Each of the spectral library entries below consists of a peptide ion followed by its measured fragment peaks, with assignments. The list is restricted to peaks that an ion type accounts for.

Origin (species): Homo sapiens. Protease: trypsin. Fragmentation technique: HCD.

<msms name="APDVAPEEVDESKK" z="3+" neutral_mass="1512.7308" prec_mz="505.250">
<mz>129.102 141.102 147.113 169.097 187.108 213.087 215.103 216.134 227.103 284.124 312.155 353.193 355.197 356.145 362.240 383.192 408.708 426.234 454.229 481.572 491.283 521.756 530.762 566.281 606.309 609.289 615.813 673.328 680.325 705.377 809.363 834.419 963.468 1060.518 1131.562</mz>
<i>38 25 12 17 27 45 28 17 20 19 33 17 15 20 21 54 9 11 35 68 23 9 100 36 83 12 10 15 13 40 14 32 15 35 10</i>
<assignment>"y1-H2O" "a2" "y1" "b2" "internal DV-CO" "internal PD" "internal DV" "internal SK" "internal PE" "b3" "internal PDV" "y6²⁺" "a4" "internal PEE" "y3" "b4" "y7-H2O²⁺" "a5" "b5" "y13³⁺" "y4" "y9-H2O²⁺" "y9²⁺" "y10²⁺" "y5" "internal PDVAPE" "y11²⁺" "y12²⁺" "b7" "y6" "b8" "y7" "y8" "y9" "y10"</assignment>
</msms>
Conf.: 99%